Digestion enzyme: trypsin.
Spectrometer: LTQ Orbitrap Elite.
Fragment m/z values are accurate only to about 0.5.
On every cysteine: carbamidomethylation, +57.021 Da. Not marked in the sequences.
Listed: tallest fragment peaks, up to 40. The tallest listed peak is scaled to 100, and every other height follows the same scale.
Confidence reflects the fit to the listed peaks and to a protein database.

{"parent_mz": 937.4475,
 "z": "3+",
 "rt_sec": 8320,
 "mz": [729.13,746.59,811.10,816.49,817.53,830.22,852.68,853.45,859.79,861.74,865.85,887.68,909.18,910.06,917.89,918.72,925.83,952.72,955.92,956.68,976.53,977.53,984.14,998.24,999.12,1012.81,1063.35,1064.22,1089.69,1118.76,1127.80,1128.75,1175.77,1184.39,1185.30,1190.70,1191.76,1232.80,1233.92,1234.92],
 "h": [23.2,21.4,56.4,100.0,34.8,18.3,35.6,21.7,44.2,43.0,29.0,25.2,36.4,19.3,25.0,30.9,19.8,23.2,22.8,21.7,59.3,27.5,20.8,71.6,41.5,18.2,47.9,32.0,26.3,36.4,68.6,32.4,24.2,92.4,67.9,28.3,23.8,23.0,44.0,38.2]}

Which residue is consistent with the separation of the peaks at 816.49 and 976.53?
They sit 160.04 apart, and that matches cysteine (C) with carbamidomethylation (residue mass 160.03).

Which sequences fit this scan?
SEQVLETLHDAMHETLCPGVTDISK
Reliability: very high
Runners-up: none found

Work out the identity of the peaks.
729.13 = y13++; 746.59 = b13++; 811.10 = b14++; 816.49 = y8; 817.53 = y8 isotope; 830.22 = y15++; 861.74 = b15++; 865.85 = y23+++; 887.68 = y16++; 917.89 = b16++; 955.92 = y17++; 976.53 = y9; 977.53 = y9 isotope; 998.24 = b17++; 1012.81 = y18++; 1063.35 = y19++; 1089.69 = y10; 1127.80 = y20++; 1184.39 = y21++; 1190.70 = y11; 1191.76 = y11 isotope; 1232.80 = b22++; 1233.92 = y22++

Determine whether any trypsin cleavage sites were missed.
None present.